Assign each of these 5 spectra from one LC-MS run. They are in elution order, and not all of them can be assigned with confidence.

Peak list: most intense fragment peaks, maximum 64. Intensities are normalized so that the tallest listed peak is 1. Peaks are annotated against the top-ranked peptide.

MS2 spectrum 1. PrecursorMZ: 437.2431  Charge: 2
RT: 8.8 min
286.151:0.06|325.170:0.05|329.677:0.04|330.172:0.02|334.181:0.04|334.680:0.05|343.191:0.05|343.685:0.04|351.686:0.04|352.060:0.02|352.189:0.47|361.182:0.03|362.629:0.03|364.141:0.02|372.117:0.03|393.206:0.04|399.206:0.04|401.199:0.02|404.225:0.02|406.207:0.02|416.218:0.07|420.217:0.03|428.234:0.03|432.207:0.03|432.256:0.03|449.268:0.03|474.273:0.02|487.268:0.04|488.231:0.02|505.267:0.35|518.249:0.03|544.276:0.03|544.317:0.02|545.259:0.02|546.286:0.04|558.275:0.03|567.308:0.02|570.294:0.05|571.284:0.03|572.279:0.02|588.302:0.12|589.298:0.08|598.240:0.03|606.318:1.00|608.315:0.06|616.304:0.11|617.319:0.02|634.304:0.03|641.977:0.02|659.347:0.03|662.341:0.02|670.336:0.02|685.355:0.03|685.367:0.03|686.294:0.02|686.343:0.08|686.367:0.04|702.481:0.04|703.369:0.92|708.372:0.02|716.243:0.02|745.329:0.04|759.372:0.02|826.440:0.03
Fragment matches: 404.225 y3 +TQR; 505.267 y4 +T; 606.318 y5 +T; 703.369 y6 +P; 352.189 y6(2+); 286.151 y2-NH3; 487.268 y4-H2O; 588.302 y5-H2O; 589.298 y5-NH3; 685.367 y6-H2O; 686.343 y6-NH3; 428.234 precursor-H2O(2+); 401.199 int. PTTT; 432.207 int. TTTQ
Sequence: GLPTTTQR
Assignment confidence: medium, 75%
Next best: another sequence or form - very low, 25%

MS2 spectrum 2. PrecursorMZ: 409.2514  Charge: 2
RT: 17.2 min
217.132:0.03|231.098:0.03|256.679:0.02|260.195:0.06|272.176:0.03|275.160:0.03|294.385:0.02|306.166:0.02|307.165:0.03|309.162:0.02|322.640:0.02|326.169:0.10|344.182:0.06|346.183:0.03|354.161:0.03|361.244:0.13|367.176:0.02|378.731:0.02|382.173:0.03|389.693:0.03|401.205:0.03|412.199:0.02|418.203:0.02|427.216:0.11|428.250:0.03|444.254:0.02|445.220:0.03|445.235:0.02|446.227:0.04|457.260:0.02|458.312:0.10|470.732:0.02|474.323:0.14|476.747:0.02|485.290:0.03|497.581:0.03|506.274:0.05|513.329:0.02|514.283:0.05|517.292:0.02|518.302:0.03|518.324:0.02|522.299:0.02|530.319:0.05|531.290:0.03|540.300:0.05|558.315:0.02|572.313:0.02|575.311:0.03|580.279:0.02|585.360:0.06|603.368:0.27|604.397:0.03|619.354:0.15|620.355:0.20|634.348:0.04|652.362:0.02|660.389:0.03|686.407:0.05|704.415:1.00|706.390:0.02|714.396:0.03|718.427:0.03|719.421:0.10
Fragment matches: 260.195 y2 +LK; 361.244 y3 +T; 474.323 y4 +L; 603.368 y5 +E; 704.415 y6 +T; 344.182 b3 +ITE; 457.260 b4 +L; 558.315 b5 +T; 585.360 y5-H2O; 686.407 y6-H2O; 326.169 b3-H2O; 540.300 b5-H2O; 530.319 a5; 231.098 int. TE
Sequence: ITELTLK
Assignment confidence: fairly high, 85%
Next best: another sequence or form - very low, 15%
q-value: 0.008 | Protein's organism: Homo sapiens

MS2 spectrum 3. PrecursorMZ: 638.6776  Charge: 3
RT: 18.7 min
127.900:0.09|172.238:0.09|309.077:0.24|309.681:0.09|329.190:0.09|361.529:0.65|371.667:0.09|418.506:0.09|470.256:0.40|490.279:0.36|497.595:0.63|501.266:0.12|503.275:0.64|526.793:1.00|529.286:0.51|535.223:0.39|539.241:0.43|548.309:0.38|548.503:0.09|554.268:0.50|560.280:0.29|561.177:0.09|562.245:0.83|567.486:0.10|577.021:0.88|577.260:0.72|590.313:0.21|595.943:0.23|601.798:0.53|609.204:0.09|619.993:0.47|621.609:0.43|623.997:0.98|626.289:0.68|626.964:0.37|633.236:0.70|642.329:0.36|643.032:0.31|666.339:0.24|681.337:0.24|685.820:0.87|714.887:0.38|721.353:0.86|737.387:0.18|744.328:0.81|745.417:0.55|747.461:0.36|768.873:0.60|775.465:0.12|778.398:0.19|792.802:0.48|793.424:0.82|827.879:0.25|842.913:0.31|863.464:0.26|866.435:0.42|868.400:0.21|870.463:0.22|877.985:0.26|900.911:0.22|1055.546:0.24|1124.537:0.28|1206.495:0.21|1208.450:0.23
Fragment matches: nothing assigned
Sequence: unassigned

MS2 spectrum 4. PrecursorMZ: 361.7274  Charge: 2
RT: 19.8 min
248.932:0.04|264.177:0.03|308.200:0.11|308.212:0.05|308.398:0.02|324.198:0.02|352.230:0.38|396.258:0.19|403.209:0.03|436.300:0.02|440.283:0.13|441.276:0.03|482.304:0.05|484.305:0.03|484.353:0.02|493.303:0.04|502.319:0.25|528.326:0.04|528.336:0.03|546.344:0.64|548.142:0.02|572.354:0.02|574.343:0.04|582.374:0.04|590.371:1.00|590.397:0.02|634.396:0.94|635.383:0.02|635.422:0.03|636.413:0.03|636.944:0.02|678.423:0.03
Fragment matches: nothing assigned
Sequence: unknown

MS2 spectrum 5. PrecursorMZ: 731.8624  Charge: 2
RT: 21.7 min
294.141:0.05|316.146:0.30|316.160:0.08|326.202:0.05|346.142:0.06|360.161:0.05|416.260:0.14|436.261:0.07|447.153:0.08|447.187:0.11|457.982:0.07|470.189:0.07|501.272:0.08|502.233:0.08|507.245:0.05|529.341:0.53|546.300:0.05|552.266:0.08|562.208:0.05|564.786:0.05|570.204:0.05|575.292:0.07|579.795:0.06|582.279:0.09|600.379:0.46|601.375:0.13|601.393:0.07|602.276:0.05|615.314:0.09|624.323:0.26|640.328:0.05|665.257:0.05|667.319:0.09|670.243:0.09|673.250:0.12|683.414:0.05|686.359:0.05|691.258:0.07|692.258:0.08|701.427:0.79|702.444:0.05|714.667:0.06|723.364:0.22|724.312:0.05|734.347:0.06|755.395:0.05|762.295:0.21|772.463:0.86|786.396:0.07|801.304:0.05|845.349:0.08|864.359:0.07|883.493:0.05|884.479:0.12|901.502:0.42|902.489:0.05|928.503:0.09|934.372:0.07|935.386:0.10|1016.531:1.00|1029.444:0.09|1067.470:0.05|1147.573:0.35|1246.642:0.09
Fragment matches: nothing assigned
Sequence: no reliable match
Some peaks fit a peptide that may have been co-isolated: SQVMDEATALQLR/2 at m/z 731.37, with 416.260 y3; 600.379 y5; 701.427 y6; 772.463 y7; 1016.531 y9; 1147.573 y10; 1246.642 y11

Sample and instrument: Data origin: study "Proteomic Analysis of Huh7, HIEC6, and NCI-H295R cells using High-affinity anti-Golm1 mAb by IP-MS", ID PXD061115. The biological source of the sample is Homo sapiens. Recorded for this sample: strain: HIEC-6; treatment: control IgG pull-down; extract: immunoprecipitation. For digestion, trypsin was used. Note that the instrument was Bruker Daltonics timsTOF series.